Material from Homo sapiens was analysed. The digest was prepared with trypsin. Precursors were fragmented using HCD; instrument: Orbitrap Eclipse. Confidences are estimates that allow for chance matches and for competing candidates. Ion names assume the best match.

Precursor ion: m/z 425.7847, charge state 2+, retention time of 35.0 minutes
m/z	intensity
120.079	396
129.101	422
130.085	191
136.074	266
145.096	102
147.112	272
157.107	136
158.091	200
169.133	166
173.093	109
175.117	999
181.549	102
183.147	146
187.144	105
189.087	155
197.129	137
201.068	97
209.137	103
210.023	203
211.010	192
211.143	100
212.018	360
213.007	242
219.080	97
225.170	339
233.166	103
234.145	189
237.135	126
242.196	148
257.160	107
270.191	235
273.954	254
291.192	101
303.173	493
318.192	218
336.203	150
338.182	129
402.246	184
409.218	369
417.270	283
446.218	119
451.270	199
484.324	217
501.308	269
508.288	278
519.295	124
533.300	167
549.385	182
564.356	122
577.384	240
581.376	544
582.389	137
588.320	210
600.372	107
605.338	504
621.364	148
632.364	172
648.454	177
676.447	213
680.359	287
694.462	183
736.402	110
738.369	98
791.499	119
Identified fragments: y1 +R at 175.12 | y4 +PLV at 484.32 | y5 +P at 581.38 | y5^2 at 291.19 | y6 +I at 694.46 | b2 +RI at 270.19 | b5 +PPL at 577.38 | b6 +V at 676.45 | y1-H2O at 157.11 | y1-NH3 at 158.09 | y2-NH3 at 257.16 | y5-NH3 at 564.36 | a2 at 242.20 | a5 at 549.39 | a6 at 648.45 | p-NH3^2 at 417.27
Potential peptides:
1. RIPPLVR | uncertain
2. RLPPIVR | uncertain
I/L variants: identical fragment masses.
Neutral mass: 849.555 Da